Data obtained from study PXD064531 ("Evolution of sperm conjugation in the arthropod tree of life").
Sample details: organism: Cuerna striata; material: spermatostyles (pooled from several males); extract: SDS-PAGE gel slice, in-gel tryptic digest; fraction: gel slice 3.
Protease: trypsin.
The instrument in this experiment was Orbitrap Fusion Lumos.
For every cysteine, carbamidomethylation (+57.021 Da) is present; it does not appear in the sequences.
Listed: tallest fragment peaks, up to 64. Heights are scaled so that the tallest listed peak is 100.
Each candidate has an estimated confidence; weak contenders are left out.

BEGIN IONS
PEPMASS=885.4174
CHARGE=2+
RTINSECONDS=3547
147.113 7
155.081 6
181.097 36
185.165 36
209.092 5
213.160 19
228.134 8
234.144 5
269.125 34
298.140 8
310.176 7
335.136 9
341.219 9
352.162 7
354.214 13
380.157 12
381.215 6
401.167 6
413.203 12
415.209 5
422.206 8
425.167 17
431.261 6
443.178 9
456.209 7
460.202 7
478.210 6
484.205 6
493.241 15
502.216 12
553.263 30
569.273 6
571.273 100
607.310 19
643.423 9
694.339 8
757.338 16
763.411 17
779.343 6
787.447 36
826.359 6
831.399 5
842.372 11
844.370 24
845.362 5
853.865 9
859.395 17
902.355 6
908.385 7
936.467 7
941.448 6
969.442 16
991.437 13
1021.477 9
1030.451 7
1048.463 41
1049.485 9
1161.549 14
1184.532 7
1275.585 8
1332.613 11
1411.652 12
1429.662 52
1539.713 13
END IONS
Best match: SKEDTCIELSPEAYK, 90%
Formula: C75H120N18O29S
Monoisotopic mass: 1768.8189 Da
Precursor error: +0.7 ppm
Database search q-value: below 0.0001
Order not fixed by the main ion series: S1-D4, T5-I7, E8-L9, P11-E12
Explained peaks: 147.113 y(1) | 310.176 y(2) | 381.215 y(3) | 443.178 b(4)-NH3 | 460.202 b(4) | 607.310 y(5) | 694.339 y(6) | 936.467 y(8)